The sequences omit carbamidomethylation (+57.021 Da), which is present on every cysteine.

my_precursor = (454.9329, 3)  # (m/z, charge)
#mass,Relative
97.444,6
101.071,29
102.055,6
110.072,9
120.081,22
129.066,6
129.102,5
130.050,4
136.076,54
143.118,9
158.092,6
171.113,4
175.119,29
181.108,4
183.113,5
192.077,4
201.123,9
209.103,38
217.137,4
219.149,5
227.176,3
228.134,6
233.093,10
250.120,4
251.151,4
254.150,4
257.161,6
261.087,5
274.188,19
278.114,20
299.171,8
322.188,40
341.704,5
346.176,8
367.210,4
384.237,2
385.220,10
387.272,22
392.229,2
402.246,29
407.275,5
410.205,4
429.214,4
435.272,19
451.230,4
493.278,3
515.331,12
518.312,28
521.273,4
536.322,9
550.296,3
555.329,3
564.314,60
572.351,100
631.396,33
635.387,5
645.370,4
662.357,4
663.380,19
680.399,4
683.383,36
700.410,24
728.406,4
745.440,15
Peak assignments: 175.12 (y1 +R) | 274.19 (y2 +V) | 402.25 (y3 +Q) | 515.33 (y4 +L) | 572.35 (y5 +G) | 700.41 (y6 +Q) | 209.10 (b2 +AH) | 322.19 (b3 +L) | 435.27 (b4 +L) | 564.31 (b5 +E) | 663.38 (b6 +V) | 158.09 (y1-17) | 257.16 (y2-17) | 384.24 (y3-18) | 385.22 (y3-17) | 555.33 (y5-17) | 683.38 (y6-17) | 645.37 (b6-18) | 181.11 (a2) | 407.28 (a4) | 536.32 (a5) | 635.39 (a6) | 143.12 (int GL-28) | 171.11 (int GL) | 227.18 (int LL) | 228.13 (int VQ) | 251.15 (int HL) | 299.17 (int QGL) | 493.28 (int HLLE) | 101.07 (immonium Q) | 102.06 (immonium E) | 110.07 (immonium H)
Proposed peptide: AHLLEVQGLQVR
Est. probability: 0.99
Formula: C60H103N19O17 | Calculated mass: 1361.7779 Da | Precursor mass error: -0.8 ppm | Share of listed intensity explained: 64% | Backbone bonds with an ion: 10 of 11 | Protein match: Neurabin-1 (Ppp1r9a, H3BJD6) | Organism: Mus musculus | Neutral mass: 1361.777 Da

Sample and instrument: Sampled organism(s): Mus musculus. Experimental condition: material: whole brain lysate immunoprecipitate; treatment: anti-Gαo IP, GTPγS; dose: 100 µM nucleotide; extract: gel plug in-gel tryptic digest. Digestion enzyme: trypsin. The measurements used Q Exactive Plus as the mass spectrometer and HCD for fragmentation.